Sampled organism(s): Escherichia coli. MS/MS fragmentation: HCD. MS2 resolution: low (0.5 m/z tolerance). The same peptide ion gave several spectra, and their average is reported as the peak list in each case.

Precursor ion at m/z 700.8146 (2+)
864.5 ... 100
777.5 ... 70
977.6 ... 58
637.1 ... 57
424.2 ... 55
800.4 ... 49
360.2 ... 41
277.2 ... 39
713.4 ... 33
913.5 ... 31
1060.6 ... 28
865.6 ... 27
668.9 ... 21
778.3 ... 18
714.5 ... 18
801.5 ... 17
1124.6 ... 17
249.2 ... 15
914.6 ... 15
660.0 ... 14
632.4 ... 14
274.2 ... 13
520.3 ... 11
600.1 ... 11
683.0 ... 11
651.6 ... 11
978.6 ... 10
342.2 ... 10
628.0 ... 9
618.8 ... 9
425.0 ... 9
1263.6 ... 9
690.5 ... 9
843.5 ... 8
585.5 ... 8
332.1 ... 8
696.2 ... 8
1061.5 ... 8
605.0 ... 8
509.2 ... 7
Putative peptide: M(ox)EM(ox)LSGAEM(ox)VVR
Estimated confidence: firm, 99%
Modifications: oxidation on M1, oxidation on M3 and oxidation on M9
Bond coverage: 6 of 11
Protein match: Acetolactate synthase isozyme 3 large subunit (ilvI, P00893)
Species: Escherichia coli
Residues whose order the peaks leave open: M1-E2, G6-E8, M9-V10, V11-R12
Assigned peaks: {"249.2": "a(2)", "274.2": "y(2)", "277.2": "b(2)", "424.2": "b(3)", "425.0": "b(3) isotope", "509.2": "a(4)", "520.3": "y(4)", "632.4": "y(5)-NH3", "777.5": "y(7)", "778.3": "y(7) isotope", "864.5": "y(8)", "865.6": "y(8) isotope", "977.6": "y(9)", "978.6": "y(9) isotope", "1124.6": "y(10)"}